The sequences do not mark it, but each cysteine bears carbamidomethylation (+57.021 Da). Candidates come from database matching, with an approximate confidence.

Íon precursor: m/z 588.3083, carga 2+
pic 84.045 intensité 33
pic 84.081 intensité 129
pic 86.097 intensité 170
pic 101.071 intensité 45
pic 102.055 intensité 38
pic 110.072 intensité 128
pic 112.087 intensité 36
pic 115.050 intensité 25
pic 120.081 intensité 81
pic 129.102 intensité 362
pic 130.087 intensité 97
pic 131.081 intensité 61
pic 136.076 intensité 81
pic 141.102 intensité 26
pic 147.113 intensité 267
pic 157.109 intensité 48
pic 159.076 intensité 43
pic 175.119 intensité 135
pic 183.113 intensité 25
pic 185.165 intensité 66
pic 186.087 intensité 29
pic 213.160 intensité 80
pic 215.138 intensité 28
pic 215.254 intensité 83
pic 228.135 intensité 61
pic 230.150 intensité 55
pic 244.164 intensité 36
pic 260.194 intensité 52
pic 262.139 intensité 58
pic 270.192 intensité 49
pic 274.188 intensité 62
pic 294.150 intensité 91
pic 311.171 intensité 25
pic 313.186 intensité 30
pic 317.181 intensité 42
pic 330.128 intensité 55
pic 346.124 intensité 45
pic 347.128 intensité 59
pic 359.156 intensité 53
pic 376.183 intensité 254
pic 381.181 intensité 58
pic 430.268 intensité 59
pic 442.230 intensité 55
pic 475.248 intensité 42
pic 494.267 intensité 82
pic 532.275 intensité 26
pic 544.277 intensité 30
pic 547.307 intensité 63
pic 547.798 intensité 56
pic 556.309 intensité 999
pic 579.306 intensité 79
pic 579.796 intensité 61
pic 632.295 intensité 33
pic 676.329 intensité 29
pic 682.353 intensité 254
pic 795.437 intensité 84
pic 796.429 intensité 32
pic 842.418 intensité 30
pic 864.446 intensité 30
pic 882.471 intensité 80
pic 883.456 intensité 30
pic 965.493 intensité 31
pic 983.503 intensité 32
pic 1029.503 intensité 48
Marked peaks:
mz,ion
147.113,y1 +K
294.150,y2 +M[+15.9949]
381.181,y3 +S
494.267,y4 +I
270.192,b2 +RI
682.353,b6
795.437,b7 +I
882.471,b8 +S
1029.503,b9 +M[+15.9949]
129.102,y1-H2O
130.087,y1-NH3
230.150,y2-CH4SO
317.181,y3-CH4SO
430.268,y4-CH4SO
556.309,p-CH4SO^2
579.306,p-H2O^2
579.796,p-NH3^2
84.045,immonium E-H2O
84.081,immonium K-NH3
86.097,immonium L/I
102.055,immonium E
112.087,immonium R-NH3
Top candidate: RIPEADISM[+15.9949]K (99%)
Mods: oxidation on M9; Mass error: +0.4 ppm; Share of listed intensity explained: 58%; Bond coverage: 5 of 9; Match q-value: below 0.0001; Protein: D-3-phosphoglycerate dehydrogenase (PGDH, D7FJJ0); Precursor neutral mass: 1174.602 Da

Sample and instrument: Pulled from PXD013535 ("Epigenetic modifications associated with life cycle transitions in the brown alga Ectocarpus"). Taxon: Ectocarpus siliculosus. For digestion, trypsin was used. Spectra from Q Exactive HF-X, fragmentation method HCD.